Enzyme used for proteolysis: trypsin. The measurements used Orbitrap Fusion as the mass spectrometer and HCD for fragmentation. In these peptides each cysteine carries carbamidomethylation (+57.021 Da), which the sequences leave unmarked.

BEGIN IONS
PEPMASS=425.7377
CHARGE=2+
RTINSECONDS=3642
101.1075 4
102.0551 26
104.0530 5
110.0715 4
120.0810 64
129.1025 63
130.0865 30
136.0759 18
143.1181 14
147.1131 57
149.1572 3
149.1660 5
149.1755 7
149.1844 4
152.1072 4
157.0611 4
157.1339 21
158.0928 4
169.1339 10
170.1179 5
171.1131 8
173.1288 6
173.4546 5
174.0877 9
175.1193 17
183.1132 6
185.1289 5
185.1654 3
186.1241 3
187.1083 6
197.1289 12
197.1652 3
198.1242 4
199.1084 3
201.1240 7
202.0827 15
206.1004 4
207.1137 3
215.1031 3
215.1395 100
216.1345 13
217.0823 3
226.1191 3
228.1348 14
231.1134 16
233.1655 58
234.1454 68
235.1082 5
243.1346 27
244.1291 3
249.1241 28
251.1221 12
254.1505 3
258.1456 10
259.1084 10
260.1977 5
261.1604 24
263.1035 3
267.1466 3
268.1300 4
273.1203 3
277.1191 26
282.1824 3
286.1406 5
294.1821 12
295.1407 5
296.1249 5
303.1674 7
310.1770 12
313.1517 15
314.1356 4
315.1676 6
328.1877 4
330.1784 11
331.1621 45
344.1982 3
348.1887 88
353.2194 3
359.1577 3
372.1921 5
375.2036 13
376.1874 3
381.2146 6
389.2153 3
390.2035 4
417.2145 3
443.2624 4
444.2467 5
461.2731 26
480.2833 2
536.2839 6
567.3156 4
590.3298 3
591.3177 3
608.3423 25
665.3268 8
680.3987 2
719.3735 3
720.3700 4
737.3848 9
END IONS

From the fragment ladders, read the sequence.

With a charge of 2+, the precursor at m/z 425.7377 amounts to 849.461 Da as a neutral molecule.

y ladder from the C-terminus, baseline water + proton = 19.018:
y1 147.1131: +128.0953 = K
y2 234.1454: +87.0323 = S
y3 348.1887: +114.0433 = N
y4 461.2731: +113.0844 = L/I
y5 608.3423: +147.0692 = F
y6 737.3848: +129.0425 = E
Last y ion to MH+: 113.08 = L/I

Stepping through the b ions from the N-terminus, beginning from a proton (1.007):
b2 243.1346: +242.1273 = perhaps E + L/I, or K + N (order unknown)
b3 390.2035: +147.0689 = F

Peptide match LEFINSK; calc. mass 849.460 Da. The ladders do not distinguish L from I.

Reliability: high
Identified fragments:
| m/z | ion |
|---|---|
| 215.1395 | a2 |
| 348.1887 | y3 |
| 234.1454 | y2 |
| 120.0810 | immonium F |
| 129.1025 | y1-H2O |
| 233.1655 | int. FI-CO |
| 147.1131 | y1 |
| 331.1621 | y3-NH3 |
| 130.0865 | y1-NH3 |
| 249.1241 | int. EF-CO |
| 243.1346 | b2 |
| 277.1191 | int. EF |
| 102.0551 | immonium E |
| 461.2731 | y4 |
| 608.3423 | y5 |
| 261.1604 | int. FI |
| 202.0827 | int. NS |
| 228.1348 | int. IN |
| 216.1345 | y2-H2O |
| 375.2036 | int. FIN |
| 330.1784 | y3-H2O |
| 259.1084 | int. EF-H2O |
| 174.0877 | int. NS-CO |
| 737.3848 | y6 |
| 315.1676 | int. INS |
| 444.2467 | y4-NH3 |
| 372.1921 | b3-H2O |
| 390.2035 | b3 |
| 101.1075 | immonium K |
| 443.2624 | y4-H2O |
| 719.3735 | y6-H2O |
| 591.3177 | y5-NH3 |
| 590.3298 | y5-H2O |